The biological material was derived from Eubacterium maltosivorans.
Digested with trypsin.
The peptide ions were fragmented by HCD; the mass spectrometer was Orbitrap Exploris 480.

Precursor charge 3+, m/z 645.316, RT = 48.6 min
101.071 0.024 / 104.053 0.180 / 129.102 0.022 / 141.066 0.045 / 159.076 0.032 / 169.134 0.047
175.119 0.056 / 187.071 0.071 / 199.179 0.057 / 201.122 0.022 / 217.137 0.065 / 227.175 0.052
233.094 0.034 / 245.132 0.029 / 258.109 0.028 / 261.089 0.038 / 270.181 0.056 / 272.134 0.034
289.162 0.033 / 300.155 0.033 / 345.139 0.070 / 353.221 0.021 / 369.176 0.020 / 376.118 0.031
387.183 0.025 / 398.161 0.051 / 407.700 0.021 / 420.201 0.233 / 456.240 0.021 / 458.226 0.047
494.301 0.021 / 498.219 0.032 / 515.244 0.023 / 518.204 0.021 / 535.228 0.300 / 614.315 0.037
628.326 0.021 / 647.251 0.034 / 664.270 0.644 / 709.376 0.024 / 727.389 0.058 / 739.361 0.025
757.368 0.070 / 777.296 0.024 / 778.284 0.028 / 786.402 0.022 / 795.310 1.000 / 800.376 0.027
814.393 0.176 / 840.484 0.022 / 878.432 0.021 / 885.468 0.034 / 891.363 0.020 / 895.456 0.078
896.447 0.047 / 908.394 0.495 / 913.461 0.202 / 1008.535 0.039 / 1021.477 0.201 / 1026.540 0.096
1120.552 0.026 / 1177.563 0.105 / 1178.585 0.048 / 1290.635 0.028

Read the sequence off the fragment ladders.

A precursor at m/z 645.316 with charge 3+ means a neutral mass of 1932.926 Da.

y series read C-terminus first; origin at water plus a proton (19.018):
y1 175.119: +156.101 = R
y2 289.162: +114.043 = N
y3 420.201: +131.039 = M
y4 535.228: +115.027 = D
y5 664.270: +129.042 = E
y6 795.310: +131.040 = M
y7 908.394: +113.084 = L/I
y8 1021.477: +113.083 = L/I
y9 1120.552: +99.075 = V
y10 1177.563: +57.011 = G
Beyond the last y ion, up to the whole peptide (MH+): 756.37 = a stretch that the mass alone does not identify

b ions: N-terminus first, starting mass one proton (1.007):
b? 187.071: +186.064 = perhaps W, or A + D, or E + G (order unknown)
b? 300.155: +113.084 = L/I
b? 387.183: +87.028 = S
b? 757.368: +370.185 = a stretch that the mass alone does not identify
b? 814.393: +57.025 = G
b? 913.461: +99.068 = V
b? 1026.540: +113.079 = L/I

What the steps support is <gap 186.064>LS<gap 370.185>GVLLMEDMNR; they leave the rest open. Each L may be isoleucine.

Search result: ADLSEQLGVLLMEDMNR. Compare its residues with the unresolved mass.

186.064: AD, 186.064 by calculation
370.185: EQL, 370.185 by calculation
The peptide's calculated mass is 1932.928 Da.

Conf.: 99%
Fragment annotation: 101.071 = imm(Q), 104.053 = imm(M), 159.076 = a2, 175.119 = y1, 187.071 = b2, 199.179 = int LL-CO, 201.122 = int LS, 217.137 = int LM-CO, 227.175 = int LL, 233.094 = int ME-CO, 245.132 = int LM, 258.109 = int EQ, 261.089 = int ME, 270.181 = int LGV, 272.134 = y2-NH3, 289.162 = y2, 300.155 = b3, 345.139 = int SEQ, 369.176 = b4-H2O, 376.118 = int MED, 387.183 = b4, 398.161 = y6 2+, 420.201 = y3, 458.226 = int LSEQ, 498.219 = b5-H2O, 518.204 = y4-NH3, 535.228 = y4, 664.270 = y5, 739.361 = b7-H2O, 757.368 = b7, 777.296 = y6-H2O, 778.284 = y6-NH3, 786.402 = a8, 795.310 = y6, 814.393 = b8, 885.468 = a9, 891.363 = y7-NH3, 895.456 = b9-H2O, 908.394 = y7, 913.461 = b9, 1008.535 = b10-H2O, 1021.477 = y8, 1026.540 = b10, 1120.552 = y9, 1177.563 = y10